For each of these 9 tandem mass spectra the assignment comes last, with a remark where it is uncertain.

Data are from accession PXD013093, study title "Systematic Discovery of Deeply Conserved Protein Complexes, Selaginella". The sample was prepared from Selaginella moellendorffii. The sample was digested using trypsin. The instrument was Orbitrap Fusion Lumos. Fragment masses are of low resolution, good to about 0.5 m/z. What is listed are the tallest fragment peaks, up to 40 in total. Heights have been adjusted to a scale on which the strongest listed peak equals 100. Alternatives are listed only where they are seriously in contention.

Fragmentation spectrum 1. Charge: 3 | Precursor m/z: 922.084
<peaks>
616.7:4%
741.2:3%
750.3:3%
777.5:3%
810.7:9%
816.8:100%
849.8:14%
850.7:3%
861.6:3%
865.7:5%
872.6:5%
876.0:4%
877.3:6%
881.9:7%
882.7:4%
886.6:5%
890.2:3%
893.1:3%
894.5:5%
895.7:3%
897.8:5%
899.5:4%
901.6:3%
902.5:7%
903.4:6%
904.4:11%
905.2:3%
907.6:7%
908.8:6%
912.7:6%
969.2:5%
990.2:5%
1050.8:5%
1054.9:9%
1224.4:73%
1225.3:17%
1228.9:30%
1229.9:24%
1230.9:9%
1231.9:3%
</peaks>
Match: FAVPEIESGAADSM[+15.9949]HATDATVEDTQR (possible, 55%) or anything else (possible, 45%)
Peak annotations: 810.7 = y23-H2O 3+ or y23-NH3 3+, 816.8 = y23 3+, 849.8 = y24 3+, 1054.9 = y20 2+, 1224.4 = y23 2+

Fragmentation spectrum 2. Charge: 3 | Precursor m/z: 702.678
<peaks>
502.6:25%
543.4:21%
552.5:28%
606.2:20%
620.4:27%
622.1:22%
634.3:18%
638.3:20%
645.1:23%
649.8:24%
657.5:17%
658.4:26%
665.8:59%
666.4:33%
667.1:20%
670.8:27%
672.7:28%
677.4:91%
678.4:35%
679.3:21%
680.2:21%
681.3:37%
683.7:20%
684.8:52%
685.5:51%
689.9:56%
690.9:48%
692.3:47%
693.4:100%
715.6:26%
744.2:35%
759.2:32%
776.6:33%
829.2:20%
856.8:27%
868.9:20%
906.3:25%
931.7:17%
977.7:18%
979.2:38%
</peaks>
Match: unidentified

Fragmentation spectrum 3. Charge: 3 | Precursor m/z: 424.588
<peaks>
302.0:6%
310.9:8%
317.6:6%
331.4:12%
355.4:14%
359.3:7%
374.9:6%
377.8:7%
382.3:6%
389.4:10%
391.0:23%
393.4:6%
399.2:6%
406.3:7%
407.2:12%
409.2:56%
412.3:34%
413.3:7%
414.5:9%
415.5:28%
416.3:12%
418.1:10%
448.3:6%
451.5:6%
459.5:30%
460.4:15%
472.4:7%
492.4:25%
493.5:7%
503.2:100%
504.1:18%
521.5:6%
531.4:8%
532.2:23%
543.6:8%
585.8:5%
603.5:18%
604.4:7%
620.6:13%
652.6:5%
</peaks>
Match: KLIPSLQVM[+15.9949]AR (unlikely, 25%) or anything else (likely, 75%)
Peak annotations: 310.9 = y5 2+, 355.4 = b3, 391.0 = b7 2+, 393.4 = y3, 459.5 = y8 2+, 492.4 = y4, 493.5 = y4 iso1, 620.6 = y5, 652.6 = b6

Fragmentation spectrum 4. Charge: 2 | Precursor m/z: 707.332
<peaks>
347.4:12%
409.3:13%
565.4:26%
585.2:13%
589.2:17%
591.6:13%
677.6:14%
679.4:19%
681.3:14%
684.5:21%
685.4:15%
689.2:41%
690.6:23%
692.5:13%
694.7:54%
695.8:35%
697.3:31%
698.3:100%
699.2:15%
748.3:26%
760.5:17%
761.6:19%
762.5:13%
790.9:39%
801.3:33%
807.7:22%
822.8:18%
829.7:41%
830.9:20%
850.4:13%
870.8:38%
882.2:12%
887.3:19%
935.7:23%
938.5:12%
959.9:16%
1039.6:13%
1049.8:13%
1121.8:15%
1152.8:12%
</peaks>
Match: EYGEQIEAFAEK (likely, 80%) or anything else (unlikely, 20%)
Peak annotations: 347.4 = y3, 565.4 = y5, 692.5 = a6, 694.7 = y6, 698.3 = precursor-H2O 2+, 807.7 = y7, 935.7 = y8, 1039.6 = a9, 1121.8 = y10

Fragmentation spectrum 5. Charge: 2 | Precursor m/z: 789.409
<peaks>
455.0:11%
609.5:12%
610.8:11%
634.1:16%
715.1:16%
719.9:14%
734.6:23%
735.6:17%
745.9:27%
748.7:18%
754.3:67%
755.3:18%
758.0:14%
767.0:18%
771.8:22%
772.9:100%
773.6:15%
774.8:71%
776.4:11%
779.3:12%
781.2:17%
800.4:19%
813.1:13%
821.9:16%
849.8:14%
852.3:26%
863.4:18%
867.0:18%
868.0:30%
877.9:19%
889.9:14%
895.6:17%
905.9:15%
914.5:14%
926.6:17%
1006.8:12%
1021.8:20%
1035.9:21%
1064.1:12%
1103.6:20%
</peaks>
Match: unknown

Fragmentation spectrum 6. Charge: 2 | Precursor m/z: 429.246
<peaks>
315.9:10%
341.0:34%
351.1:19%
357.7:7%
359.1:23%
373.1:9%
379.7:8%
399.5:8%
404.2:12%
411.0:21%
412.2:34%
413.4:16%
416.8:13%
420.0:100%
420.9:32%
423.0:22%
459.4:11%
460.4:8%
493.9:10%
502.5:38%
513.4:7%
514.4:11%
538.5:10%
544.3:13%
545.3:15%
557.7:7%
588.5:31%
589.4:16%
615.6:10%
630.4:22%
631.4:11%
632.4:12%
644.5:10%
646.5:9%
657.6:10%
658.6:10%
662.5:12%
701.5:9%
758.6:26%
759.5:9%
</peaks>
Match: unassigned

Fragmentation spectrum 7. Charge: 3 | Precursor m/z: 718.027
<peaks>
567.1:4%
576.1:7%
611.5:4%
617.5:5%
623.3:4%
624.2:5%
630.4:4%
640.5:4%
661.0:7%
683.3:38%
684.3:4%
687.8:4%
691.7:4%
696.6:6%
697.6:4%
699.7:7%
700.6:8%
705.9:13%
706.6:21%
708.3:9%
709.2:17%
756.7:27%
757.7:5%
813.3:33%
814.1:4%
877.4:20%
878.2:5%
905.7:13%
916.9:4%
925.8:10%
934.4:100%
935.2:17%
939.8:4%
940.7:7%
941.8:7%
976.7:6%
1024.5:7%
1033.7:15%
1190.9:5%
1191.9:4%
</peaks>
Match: DGINQLTFISSDKYTGHQK (probable, 90%)
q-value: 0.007
Peak annotations: 705.9 = y12 2+, 756.7 = y13 2+, 813.3 = y14 2+, 877.4 = y15 2+, 934.4 = y16 2+

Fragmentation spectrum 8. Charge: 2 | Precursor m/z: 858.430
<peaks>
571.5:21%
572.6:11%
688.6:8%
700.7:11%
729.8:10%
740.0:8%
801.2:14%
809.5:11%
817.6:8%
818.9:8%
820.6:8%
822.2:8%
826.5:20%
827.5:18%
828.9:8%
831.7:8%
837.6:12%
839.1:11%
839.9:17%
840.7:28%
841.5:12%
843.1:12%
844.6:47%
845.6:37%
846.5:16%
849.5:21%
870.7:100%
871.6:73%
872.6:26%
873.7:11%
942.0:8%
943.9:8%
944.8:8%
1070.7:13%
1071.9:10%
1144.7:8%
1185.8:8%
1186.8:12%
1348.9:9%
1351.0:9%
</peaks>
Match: no reliable match

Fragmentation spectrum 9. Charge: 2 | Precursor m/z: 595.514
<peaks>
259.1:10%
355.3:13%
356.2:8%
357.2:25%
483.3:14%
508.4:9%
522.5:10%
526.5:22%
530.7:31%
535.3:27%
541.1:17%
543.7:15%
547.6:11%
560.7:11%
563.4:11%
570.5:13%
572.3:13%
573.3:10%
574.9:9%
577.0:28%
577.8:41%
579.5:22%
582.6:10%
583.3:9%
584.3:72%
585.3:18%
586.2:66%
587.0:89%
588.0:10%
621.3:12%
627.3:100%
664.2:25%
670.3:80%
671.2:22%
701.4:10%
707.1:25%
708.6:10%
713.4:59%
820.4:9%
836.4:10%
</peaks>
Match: no peptide assigned